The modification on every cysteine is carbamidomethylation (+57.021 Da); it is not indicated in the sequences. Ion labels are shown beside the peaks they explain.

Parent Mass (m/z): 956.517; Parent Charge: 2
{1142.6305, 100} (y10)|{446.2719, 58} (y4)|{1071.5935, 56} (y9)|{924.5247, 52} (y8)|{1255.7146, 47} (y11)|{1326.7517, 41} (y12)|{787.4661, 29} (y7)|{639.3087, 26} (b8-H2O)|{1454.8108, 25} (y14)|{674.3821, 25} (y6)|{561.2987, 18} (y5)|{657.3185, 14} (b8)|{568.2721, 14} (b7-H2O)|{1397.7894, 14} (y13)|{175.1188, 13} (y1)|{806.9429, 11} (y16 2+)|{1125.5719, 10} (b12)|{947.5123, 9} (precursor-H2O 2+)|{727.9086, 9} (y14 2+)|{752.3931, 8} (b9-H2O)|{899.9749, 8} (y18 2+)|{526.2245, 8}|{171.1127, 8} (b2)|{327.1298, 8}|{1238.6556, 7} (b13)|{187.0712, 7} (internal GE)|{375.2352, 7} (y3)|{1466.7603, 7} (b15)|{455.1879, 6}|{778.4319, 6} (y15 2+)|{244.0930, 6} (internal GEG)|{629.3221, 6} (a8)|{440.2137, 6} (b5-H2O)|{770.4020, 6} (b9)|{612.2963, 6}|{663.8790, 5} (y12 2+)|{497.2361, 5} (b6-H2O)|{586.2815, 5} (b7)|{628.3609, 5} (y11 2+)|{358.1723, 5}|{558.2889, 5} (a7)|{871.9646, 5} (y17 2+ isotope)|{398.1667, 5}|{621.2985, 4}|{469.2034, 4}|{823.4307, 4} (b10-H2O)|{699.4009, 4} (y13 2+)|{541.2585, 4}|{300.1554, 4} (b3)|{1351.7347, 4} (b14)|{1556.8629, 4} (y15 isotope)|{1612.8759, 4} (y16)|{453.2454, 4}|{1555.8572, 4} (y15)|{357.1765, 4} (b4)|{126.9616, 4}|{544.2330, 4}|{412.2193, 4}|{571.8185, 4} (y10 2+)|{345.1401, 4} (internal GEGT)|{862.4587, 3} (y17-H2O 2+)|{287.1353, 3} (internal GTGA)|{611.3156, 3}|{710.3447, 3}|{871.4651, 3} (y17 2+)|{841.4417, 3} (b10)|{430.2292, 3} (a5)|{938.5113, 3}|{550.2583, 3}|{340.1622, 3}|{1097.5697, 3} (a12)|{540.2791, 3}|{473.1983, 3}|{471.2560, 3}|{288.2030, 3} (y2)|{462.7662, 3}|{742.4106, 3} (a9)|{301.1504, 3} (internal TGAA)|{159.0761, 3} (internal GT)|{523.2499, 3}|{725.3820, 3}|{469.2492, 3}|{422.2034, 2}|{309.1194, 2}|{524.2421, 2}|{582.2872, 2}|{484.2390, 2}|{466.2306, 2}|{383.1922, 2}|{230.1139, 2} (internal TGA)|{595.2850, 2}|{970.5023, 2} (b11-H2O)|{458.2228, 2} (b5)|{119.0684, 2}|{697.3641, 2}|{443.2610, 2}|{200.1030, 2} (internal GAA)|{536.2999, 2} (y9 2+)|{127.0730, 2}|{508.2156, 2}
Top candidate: LGEGTGAAIAFHLLDASIR 99%
Chemical formula: C85H138N24O26 | Monoisotopic mass: 1911.0214 Da | Matched intensity: 85% | Bond coverage: 18 of 18 | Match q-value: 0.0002 | Measured neutral mass: 1911.019 Da | Order not fixed by the main ion series: none

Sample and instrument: Cleavage enzyme: trypsin. How were the spectra acquired? On Orbitrap Exploris 480, using HCD.